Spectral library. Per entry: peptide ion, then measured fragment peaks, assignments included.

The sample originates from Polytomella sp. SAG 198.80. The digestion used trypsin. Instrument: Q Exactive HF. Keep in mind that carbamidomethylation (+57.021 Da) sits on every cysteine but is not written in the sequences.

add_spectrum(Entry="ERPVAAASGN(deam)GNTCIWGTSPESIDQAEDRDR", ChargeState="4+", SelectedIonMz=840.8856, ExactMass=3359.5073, productMz=[175.119, 286.153, 428.289, 446.248, 482.268, 514.184, 542.245, 553.314, 602.785, 603.282, 604.782, 613.788, 624.345, 667.387, 671.296, 680.305, 687.276, 693.809, 695.380, 707.320, 715.824, 744.332, 751.344, 759.343, 778.365, 782.413, 809.862, 822.367, 829.866, 838.380, 857.465, 872.381, 889.416, 922.404, 925.448, 931.419, 954.452, 973.416, 978.944, 987.960, 1011.476, 1067.969, 1118.504, 1125.526, 1204.559, 1208.563, 1295.615], i=[1, 2, 1, 1, 1, 1, 1, 2, 2, 2, 4, 5, 2, 2, 2, 1, 1, 2, 7, 2, 11, 1, 2, 7, 2, 5, 13, 3, 6, 69, 2, 5, 10, 11, 3, 100, 10, 5, 3, 32, 12, 22, 12, 4, 5, 6, 5], ion=["y1", "b2", "", "y3", "b4", "", "int(PESID)", "b5", "y10^2", "y10^2 M+1", "b13-H2O^2", "b13^2", "b6", "a7", "", "", "", "b14^2", "b7", "y12-NH3^2", "y12^2", "y6-NH3", "", "y13^2", "", "b8", "y14^2", "", "y15-NH3^2", "y15^2", "", "y7-NH3", "y7", "y16-H2O^2", "", "y16^2", "b10", "", "y17-H2O^2", "y17^2", "b11", "y18^2", "y19^2", "b12", "y10", "b13-H2O", ""])
Confidence: strong